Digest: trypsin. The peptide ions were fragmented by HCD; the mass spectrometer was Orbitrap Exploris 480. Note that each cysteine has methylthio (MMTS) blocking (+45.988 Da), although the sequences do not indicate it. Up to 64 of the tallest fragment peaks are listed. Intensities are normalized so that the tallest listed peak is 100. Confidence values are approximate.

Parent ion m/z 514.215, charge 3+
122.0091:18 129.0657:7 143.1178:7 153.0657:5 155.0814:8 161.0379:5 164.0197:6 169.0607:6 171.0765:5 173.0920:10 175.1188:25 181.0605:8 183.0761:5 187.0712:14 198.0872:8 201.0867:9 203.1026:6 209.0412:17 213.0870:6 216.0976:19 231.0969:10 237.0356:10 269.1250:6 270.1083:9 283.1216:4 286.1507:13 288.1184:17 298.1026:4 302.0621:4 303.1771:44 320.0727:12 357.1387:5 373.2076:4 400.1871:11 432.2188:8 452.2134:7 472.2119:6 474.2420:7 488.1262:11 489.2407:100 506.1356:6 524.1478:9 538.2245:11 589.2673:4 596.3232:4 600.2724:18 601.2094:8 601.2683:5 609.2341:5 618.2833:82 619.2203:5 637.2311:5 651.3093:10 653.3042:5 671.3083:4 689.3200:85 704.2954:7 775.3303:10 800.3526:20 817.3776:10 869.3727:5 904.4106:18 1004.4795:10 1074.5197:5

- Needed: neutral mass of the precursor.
  1539.623 Da, where the mass equals 3 times (m/z − 1.00728).

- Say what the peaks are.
  a1 122.0091, int EG-H2O 169.0607, int AE-CO 173.0920, y1 175.1188, int AE-H2O 183.0761, int EG 187.0712, int SQ-H2O 198.0872, int AE 201.0867, int TE-CO 203.1026, a2 209.0412, int TE-H2O 213.0870, int SQ 216.0976, int TE 231.0969, b2 237.0356, int TEG-H2O 270.1083, y2-NH3 286.1507, int TEG 288.1184, y2 303.1771, b3-H2O 320.0727, y7-H2O++ 400.1871, y3 432.2188, y4-NH3 472.2119, y4 489.2407, b5-H2O 506.1356, b5 524.1478, y5-H2O 600.2724, a6 609.2341, y5 618.2833, b6-H2O 619.2203, b6 637.2311, y6-H2O 671.3083, y6 689.3200, y7-NH3 800.3526, y7 817.3776, y8 904.4106, y10 1074.5197

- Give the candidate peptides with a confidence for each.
  1. CSTEGLSQAEGEQR [confident, 99%]

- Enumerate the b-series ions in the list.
  b2, b5 and b6.